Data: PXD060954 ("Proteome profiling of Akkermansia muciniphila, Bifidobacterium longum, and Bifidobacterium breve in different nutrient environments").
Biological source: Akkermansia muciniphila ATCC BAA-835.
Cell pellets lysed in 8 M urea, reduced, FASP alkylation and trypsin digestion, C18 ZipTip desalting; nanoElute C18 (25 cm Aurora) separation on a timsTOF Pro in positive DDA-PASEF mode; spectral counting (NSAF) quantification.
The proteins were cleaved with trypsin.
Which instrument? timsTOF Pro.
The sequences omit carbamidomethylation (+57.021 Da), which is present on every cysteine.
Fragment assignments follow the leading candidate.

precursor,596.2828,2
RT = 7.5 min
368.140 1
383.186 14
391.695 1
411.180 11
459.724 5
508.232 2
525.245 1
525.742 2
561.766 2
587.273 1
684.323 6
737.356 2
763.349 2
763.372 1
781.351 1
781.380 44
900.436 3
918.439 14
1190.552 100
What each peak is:
684.323 → y6
781.380 → y7
918.439 → y8
459.724 → y8(2+)
525.245 → y9(2+)
411.180 → b4
508.232 → b5
763.372 → y7-18
900.436 → y8-18
383.186 → a4
587.273 → p-18(2+)
Top hit: AAMHPGTTSYR - very likely
Modified residues: none; Molecular formula: C50H78N16O16S; Intensity explained: 48%; Bond coverage: 4 of 10; Taxon: Akkermansia muciniphila; Stretches of unproven order: G6-R11